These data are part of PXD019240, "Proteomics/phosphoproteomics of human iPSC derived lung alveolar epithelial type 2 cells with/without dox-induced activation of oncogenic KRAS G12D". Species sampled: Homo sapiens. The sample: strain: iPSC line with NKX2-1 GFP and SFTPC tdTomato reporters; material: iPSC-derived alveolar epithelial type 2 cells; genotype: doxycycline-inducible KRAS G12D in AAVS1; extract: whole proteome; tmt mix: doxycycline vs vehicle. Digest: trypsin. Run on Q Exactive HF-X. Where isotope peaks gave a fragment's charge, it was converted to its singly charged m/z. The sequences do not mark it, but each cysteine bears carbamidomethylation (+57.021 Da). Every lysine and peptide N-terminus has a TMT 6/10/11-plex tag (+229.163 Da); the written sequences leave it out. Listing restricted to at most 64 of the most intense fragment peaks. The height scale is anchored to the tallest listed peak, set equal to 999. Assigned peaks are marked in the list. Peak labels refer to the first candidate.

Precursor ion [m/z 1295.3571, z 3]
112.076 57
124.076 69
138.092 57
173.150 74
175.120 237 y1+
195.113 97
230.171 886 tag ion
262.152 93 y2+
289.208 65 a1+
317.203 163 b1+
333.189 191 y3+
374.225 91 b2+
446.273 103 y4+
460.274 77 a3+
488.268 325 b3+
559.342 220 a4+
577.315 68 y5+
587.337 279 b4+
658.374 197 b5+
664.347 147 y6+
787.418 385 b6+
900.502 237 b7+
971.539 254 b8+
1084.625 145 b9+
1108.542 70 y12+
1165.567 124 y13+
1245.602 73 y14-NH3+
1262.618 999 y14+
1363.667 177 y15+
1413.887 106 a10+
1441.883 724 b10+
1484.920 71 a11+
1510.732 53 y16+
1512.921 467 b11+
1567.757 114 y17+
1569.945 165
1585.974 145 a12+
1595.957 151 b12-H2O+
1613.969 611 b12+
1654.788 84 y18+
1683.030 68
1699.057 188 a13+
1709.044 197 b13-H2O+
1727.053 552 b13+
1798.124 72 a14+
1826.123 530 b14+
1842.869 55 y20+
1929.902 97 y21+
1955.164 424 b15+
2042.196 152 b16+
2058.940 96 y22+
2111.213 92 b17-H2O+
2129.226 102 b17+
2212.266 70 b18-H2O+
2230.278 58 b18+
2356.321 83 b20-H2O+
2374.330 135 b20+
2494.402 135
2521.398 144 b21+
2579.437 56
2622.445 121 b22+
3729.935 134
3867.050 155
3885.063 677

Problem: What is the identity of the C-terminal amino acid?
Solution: R = arginine.

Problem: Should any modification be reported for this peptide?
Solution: No, nothing to report.

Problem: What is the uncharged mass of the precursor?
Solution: The neutral mass is 3883.049 Da, from (m/z − 1.00728) × 3.

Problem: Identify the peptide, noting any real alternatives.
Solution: SGNVAELALKATLVESSTSGFTPGGGGSSVSMIASR
Estimated confidence: very high, 99%

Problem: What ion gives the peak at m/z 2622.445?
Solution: What appears at m/z 2622.445 is b22+, namely the first 22 residues (SGNVAELALKATLVESSTSGFT), charge 1+.

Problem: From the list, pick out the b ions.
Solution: b1, b2, b3, b4, b5, b6, b7, b8, b9, b10, b11, b12, b13, b14, b15, b16, b17, b18, b20, b21 and b22.